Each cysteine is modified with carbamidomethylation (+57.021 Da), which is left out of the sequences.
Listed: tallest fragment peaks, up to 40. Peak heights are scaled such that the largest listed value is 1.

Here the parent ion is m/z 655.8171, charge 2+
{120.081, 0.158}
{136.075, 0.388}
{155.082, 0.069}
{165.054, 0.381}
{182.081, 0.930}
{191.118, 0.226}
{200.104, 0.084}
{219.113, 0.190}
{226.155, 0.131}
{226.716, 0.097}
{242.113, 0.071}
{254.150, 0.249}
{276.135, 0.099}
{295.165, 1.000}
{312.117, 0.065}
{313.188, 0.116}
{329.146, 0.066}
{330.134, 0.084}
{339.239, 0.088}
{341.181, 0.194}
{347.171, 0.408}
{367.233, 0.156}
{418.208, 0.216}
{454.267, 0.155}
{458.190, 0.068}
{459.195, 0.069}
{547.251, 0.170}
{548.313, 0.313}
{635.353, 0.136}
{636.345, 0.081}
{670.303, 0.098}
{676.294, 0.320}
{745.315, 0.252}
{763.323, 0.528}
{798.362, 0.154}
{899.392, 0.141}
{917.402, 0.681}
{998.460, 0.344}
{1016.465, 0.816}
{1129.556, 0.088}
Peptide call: AFQAEESPGVIY - 99%
Mods: none | Elemental formula: C60H87N13O20 | Error: +0.5 ppm | Explained intensity: 83% | Bond coverage: 9 of 11 | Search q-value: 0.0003 | Taxon: Homo sapiens | Neutral mass: 1309.620 Da | Residues the ladder does not order: A1-F2, P8-G9
Fragment matches:
{120.081, 0.158} [F immonium]
{136.075, 0.388} [Y immonium]
{155.082, 0.069} [int(PG)]
{165.054, 0.381} [none]
{182.081, 0.930} [y1]
{191.118, 0.226} [a2]
{200.104, 0.084} [int(QA)]
{219.113, 0.190} [b2]
{226.155, 0.131} [none]
{226.716, 0.097} [none]
{242.113, 0.071} [int(SPG)]
{254.150, 0.249} [int(PGV)]
{276.135, 0.099} [int(FQ)]
{295.165, 1.000} [y2]
{312.117, 0.065} [none]
{313.188, 0.116} [none]
{329.146, 0.066} [int(QAE)]
{330.134, 0.084} [none]
{339.239, 0.088} [none]
{341.181, 0.194} [int(SPGV)]
{347.171, 0.408} [b3]
{367.233, 0.156} [int(PGVI)]
{418.208, 0.216} [b4]
{454.267, 0.155} [none]
{458.190, 0.068} [int(QAEE)]
{459.195, 0.069} [none]
{547.251, 0.170} [b5]
{548.313, 0.313} [y5]
{635.353, 0.136} [none]
{636.345, 0.081} [none]
{670.303, 0.098} [none]
{676.294, 0.320} [b6]
{745.315, 0.252} [b7-H2O]
{763.323, 0.528} [b7]
{798.362, 0.154} [none]
{899.392, 0.141} [b9-H2O]
{917.402, 0.681} [b9]
{998.460, 0.344} [b10-H2O]
{1016.465, 0.816} [b10]
{1129.556, 0.088} [b11]

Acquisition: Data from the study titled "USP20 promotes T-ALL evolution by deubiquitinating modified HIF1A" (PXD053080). Origin (species): Homo sapiens. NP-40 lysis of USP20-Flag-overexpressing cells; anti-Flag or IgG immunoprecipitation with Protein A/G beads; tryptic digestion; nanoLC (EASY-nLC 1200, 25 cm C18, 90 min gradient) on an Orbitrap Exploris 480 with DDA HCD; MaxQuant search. Proteolysis was carried out with trypsin. Acquisition was done on Orbitrap Exploris 480. These are deconvoluted peaks, so an ion of higher charge, the precursor included, can appear at its 1+ m/z.